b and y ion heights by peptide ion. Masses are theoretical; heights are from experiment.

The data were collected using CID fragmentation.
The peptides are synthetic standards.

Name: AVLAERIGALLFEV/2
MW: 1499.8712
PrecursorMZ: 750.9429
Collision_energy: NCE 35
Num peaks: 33
247.129 48 y2
284.197 15 b3
355.234 35 b4
377.235 4 b7++
394.197 249 y3
441.264 23 b9++
484.277 36 b5
497.806 98 b10++
507.281 217 y4
509.308 18 y9++
554.348 204 b11++
573.830 10 y10++
609.348 35 y11++
620.365 223 y5
627.882 288 b12++
640.378 281 b6
665.890 66 y12++
691.403 161 y6
692.403 999 b13++
715.424 25 y13++
753.462 21 b7
810.483 223 b8
861.508 72 y8
881.520 302 b9
994.604 655 b10
1017.609 44 y9
1107.688 793 b11
1146.652 42 y10
1217.689 40 y11
1254.757 279 b12
1330.773 12 y12
1383.799 8 b13
1429.841 1 y13

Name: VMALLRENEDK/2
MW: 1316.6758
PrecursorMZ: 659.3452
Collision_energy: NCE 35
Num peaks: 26
231.116 221 b2
262.140 239 y2
302.153 126 b3
317.638 4 y5++
391.182 39 y3
415.237 47 b4
452.230 15 y7++
464.258 27 b8++
505.225 145 y4
508.772 80 y8++
528.321 38 b5
528.779 105 b9++
544.291 264 y9++
586.292 86 b10++
609.811 245 y10++
634.268 95 y5
684.423 86 b6
790.369 177 y6
813.465 174 b7
903.453 223 y7
927.508 132 b8
1016.537 119 y8
1056.551 768 b9
1087.574 999 y9
1171.578 504 b10
1218.615 22 y10

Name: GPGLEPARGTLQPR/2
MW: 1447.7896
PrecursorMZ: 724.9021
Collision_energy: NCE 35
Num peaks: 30
212.103 24 b3
272.172 91 y2
325.187 36 b4
400.230 41 y3
414.246 16 y7++
418.225 6 b9++
454.230 76 b5
498.291 999 y9++
513.314 42 y4
525.291 8 b11++
551.282 11 b6
589.320 18 b12++
614.362 22 y5
619.354 73 y11++
622.320 32 b7
647.865 389 y12++
671.383 302 y6
696.391 130 y13++
778.421 90 b8
827.485 16 y7
835.442 17 b9
898.522 7 y8
936.490 72 b10
995.574 72 y9
1049.574 125 b11
1124.617 6 y10
1177.632 363 b12
1237.701 4 y11
1274.685 68 b13
1294.723 2 y12

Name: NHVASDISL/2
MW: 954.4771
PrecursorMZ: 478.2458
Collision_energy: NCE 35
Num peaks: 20
211.611 1 b4++
219.134 591 y2
252.109 11 b2
255.127 1 b5++
312.640 4 b6++
332.218 29 y3
351.178 11 b3
369.182 95 b7++
412.698 713 b8++
421.224 4 y8++
422.215 55 b4
447.245 25 y4
509.247 32 b5
534.277 25 y5
605.314 7 y6
624.274 76 b6
704.383 8 y7
737.358 999 b7
824.390 411 b8
841.441 1 y8